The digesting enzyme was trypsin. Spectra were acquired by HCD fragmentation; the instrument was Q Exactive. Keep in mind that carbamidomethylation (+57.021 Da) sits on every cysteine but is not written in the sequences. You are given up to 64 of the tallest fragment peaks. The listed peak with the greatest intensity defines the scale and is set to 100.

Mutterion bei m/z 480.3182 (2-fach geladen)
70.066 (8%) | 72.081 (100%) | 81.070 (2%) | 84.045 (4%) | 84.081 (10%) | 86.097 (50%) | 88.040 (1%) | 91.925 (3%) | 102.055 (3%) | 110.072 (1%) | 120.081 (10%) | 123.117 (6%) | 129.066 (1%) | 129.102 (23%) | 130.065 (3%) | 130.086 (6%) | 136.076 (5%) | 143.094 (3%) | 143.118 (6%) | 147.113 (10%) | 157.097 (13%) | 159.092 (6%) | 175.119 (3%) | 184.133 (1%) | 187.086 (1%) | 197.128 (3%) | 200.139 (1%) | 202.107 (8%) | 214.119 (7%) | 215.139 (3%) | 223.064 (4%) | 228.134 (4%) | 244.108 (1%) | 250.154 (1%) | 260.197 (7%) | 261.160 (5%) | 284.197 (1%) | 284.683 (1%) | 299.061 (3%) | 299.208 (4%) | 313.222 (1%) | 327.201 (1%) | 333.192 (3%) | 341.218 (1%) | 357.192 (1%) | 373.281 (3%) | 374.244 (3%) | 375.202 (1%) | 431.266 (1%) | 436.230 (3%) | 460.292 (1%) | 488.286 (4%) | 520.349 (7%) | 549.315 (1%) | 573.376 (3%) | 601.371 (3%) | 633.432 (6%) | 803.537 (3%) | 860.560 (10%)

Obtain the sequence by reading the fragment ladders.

Precursor m/z 480.3182, charge 2+, neutral mass 958.622 Da.

From a start of water plus a proton (19.018), the y ions read from the C-terminal end:
y1 147.113: +128.095 = K
y2 260.197: +113.084 = L/I
y3 373.281: +113.084 = L/I
y4 520.349: +147.068 = F
y5 633.432: +113.083 = L/I
y7 803.537: +170.105 = a gap consistent with A + V, or G + L/I
y8 860.560: +57.023 = G
Difference between MH+ and the last y ion: 99.07 = V

The b ions, taken from the N-terminus, build up from a proton (1.007):
b ion 157.097: +156.090 = a gap consistent with R, or G + V
b ion 214.119: +57.022 = G
b ion 327.201: +113.082 = L/I

Match = VGGIIFLLK, mass (calc.) = 958.622 Da. Caveat: nothing in these steps tells L from I.

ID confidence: very high, 99%
Peak identities:
imm. V: 72.08
imm. K-NH3: 84.08
imm. L/I: 86.10
imm. F: 120.08
a2: 129.10
y1-NH3: 130.09
y1: 147.11
b2: 157.10
b3: 214.12
internal GGI: 228.13
y2: 260.20
internal IF: 261.16
internal GII: 284.20
a4: 299.21
b4: 327.20
internal GGII: 341.22
y3: 373.28
internal IIF: 374.24
internal GIIF: 431.27
y4: 520.35
y5: 633.43
y7: 803.54
y8: 860.56